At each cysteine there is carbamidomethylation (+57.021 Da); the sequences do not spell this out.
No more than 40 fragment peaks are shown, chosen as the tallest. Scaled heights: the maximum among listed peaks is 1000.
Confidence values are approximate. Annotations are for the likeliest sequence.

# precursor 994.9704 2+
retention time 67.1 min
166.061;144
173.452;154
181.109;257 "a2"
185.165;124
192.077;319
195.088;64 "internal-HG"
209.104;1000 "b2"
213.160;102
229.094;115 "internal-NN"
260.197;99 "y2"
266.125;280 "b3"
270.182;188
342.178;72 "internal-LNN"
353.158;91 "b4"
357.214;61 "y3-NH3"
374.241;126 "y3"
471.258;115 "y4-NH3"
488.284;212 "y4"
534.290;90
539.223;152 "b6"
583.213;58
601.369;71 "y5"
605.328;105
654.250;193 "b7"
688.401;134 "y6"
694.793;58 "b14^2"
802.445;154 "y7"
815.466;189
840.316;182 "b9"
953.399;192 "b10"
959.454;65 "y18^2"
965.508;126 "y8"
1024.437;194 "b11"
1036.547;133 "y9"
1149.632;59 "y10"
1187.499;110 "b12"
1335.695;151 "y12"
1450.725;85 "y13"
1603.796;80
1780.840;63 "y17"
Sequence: AHGSGEN[Deamidated]GEIAYNSLNNIK (confidence 99%)
Modified residues: deamidation on N7 | Calculated mass: 1987.9235 Da | Mass error: +1.4 ppm | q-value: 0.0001 | Protein: DegT/DnrJ/EryC1/StrS aminotransferase family protein (degT, D5RFH1) | Position in protein: 220-238

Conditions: This one is from Fusobacterium nucleatum subsp. nucleatum ATCC 23726. Sample conditions: strain: ATCC 23726; material: cells; genome: NZ_CP028109.1. Protease: trypsin. Instrument: Orbitrap Fusion, HCD.